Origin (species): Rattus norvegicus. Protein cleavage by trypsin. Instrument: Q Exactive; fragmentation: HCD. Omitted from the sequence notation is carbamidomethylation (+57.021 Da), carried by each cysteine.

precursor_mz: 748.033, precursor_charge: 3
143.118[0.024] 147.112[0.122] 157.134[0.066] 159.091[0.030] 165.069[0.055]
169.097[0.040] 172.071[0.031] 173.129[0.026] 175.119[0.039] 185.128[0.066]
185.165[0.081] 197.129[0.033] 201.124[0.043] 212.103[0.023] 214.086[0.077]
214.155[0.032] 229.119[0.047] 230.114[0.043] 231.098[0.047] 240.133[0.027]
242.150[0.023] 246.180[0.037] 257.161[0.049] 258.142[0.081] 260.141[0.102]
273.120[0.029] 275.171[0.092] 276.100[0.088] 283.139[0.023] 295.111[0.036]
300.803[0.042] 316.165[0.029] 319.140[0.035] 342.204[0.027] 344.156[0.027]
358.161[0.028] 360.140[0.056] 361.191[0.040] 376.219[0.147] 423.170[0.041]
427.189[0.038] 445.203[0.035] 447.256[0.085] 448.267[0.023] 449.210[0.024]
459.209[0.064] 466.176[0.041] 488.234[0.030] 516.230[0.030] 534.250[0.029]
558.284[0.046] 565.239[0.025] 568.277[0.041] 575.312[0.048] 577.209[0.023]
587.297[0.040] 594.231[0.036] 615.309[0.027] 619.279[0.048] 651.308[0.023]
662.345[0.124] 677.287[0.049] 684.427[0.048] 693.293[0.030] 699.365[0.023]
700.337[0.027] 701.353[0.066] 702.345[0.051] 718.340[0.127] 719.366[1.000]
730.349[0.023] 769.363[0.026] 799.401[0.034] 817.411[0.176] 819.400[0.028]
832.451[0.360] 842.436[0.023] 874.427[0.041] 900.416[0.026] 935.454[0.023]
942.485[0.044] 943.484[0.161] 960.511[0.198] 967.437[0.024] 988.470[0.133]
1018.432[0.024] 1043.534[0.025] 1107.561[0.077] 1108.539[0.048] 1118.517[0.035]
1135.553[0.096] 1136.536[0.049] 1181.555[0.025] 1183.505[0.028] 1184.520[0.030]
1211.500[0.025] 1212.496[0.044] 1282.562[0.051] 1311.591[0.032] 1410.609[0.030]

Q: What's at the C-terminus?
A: Lysine, written K.

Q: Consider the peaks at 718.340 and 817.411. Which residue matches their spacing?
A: A residue mass of 99.068, that of valine (V), matches the observed gap of 99.071.

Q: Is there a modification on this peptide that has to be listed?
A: Yes, it bears oxidation on M11.

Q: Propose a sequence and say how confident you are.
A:
1. MKTEEVVGNFM(+15.99)QIGSQATQK (firm, 99%)

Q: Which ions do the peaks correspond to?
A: y1 147.112, y2 275.171, y3 376.219, y4 447.256, y5 575.312, y6 662.345, y7 719.366, y8 832.451, y9 960.511, y10 1107.561, b2 260.141, b3 361.191, b5 619.279, b6 718.340, b7 817.411, b8 874.427, b9 988.470, b10 1135.553, b10 2+ 568.277, b11 1282.562, y2-H2O 257.161, y2-NH3 258.142, y5-NH3 558.284, y7-H2O 701.353, y7-NH3 702.345, y9-H2O 942.485, y9-NH3 943.484, b6-H2O 700.337, b7-H2O 799.401, b10-NH3 1118.517, internal-GN 172.071, internal-EV-CO 201.124, internal-TQ-H2O 212.103, internal-QI-CO 214.155, internal-EV 229.119, internal-TQ 230.114, internal-TE 231.098, internal-QI 242.150, internal-GSQ 273.120, internal-M(+15.99)Q 276.100, internal-FM(+15.99) 295.111, internal-GNF 319.140, internal-GSQA 344.156, internal-EEV 358.161, internal-TEE 360.140, internal-FM(+15.99)Q 423.170, internal-TEEV 459.209, internal-GNFM(+15.99) 466.176, internal-KTEE 488.234

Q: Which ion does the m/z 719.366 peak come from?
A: The peak at m/z 719.366 is y7: the last 7 residues (GSQATQK), charge 1+.

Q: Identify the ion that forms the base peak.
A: The identity of the m/z 719.366 peak is y7: the last 7 residues (GSQATQK), charge 1+.

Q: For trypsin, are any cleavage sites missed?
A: Cleavage did not occur after K2; the total is 1.